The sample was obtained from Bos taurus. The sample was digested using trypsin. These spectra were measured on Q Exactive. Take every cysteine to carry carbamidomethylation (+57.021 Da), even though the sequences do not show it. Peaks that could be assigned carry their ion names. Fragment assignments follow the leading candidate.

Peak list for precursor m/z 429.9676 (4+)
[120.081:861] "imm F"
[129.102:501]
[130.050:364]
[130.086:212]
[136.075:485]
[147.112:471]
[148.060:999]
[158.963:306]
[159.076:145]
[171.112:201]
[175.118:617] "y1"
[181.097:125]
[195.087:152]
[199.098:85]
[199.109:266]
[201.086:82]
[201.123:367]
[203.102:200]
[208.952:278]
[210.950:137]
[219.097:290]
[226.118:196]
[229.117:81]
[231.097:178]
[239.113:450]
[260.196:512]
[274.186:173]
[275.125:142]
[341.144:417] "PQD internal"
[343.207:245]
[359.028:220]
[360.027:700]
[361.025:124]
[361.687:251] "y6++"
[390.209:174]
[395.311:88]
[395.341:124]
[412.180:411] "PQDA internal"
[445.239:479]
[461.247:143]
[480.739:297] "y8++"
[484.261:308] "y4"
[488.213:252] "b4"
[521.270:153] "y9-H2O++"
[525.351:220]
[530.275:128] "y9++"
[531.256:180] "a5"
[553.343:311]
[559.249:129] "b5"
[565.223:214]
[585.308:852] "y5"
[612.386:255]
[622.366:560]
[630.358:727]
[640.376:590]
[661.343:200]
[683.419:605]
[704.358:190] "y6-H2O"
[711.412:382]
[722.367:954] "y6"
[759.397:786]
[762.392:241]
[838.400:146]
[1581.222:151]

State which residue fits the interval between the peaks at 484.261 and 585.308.
The separation is 101.047, consistent with threonine (T) at residue mass 101.048.

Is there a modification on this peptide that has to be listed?
None.

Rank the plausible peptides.
FPQDAVVTHHTTAHR
How sure: confident
Next best: none close
Likely also present: VSRPLSAE, charge 2, m/z 429.74; its peaks: y1 148.060, y2 219.097, b3 343.207, b5 553.343, b6 640.376, b7 711.412, y7 759.397